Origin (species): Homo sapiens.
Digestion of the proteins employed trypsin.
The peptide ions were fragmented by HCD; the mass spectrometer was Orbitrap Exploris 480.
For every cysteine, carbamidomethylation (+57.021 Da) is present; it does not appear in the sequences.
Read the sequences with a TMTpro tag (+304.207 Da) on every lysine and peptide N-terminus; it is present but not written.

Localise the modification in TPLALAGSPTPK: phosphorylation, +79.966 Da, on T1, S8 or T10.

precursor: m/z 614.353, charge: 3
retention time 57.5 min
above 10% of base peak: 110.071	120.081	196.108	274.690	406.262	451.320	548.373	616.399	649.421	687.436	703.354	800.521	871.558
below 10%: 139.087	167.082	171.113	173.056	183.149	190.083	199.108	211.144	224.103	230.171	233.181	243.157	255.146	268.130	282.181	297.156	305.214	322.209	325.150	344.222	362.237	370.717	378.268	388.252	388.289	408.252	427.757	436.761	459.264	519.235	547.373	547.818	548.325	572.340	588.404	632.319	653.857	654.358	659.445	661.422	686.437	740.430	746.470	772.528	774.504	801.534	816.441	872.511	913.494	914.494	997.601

Ion(s) y3 at 649.421 and y4 at 746.470: match for S8, no match for T10. Checked against b1 at 406.262, b3 at 616.399 and b4 at 687.436: S8 fits, no fit for T1. Modified at S8: TPLALAGS[Phospho]PTPK.

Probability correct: 0.99
Fragment assignments: {"548.373": "y2", "687.436": "b4", "406.262": "b1", "451.320": "y1", "616.399": "b3", "800.521": "b5", "274.690": "y2++", "871.558": "b6", "649.421": "y3", "183.149": "internal-PL-CO", "305.214": "intact tag", "872.511": "y6-H3PO4", "408.252": "y5-H3PO4++", "997.601": "b8-H3PO4", "588.404": "a3", "171.113": "internal-PT-CO", "436.761": "y6-H3PO4++", "746.470": "y4", "211.144": "internal-PL", "282.181": "internal-PLA", "199.108": "internal-PT", "378.268": "a1", "772.528": "a5", "659.445": "a4"}